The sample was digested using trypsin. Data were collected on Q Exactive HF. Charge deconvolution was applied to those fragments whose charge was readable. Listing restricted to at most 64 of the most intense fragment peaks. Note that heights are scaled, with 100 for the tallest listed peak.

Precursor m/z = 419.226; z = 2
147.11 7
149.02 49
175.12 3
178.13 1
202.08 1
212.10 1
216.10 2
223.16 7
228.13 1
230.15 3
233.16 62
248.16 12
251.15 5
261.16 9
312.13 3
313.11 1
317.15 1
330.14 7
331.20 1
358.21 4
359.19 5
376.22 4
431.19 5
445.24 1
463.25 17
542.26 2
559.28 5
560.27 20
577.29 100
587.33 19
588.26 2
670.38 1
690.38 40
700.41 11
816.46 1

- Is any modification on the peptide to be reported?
  No modifications to list.

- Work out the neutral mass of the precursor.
  836.437 Da, where the mass equals 2 times (m/z − 1.00728).

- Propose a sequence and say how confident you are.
  FLNSQTK (confidence 99%)

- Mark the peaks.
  {"147.11": "y_1", "202.08": "int. NS", "216.10": "int. SQ", "228.13": "int. LN", "230.15": "y_2-H2O", "233.16": "a_2", "248.16": "y_2", "261.16": "b_2", "312.13": "int. NSQ-H2O", "317.15": "int. SQT", "330.14": "int. NSQ", "358.21": "y_3-H2O", "359.19": "y_3-NH3", "376.22": "y_3", "431.19": "int. NSQT", "445.24": "y_4-H2O", "463.25": "y_4", "559.28": "y_5-H2O", "560.27": "y_5-NH3", "577.29": "y_5", "690.38": "y_6"}

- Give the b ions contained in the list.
  b2.

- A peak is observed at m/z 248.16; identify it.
  That peak, m/z 248.16, is y_2: the last 2 residues (TK), charge 1+.

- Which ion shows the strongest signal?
  Ion: y_5. m/z: 577.29. Corresponds to the last 5 residues (NSQTK), charge 1+.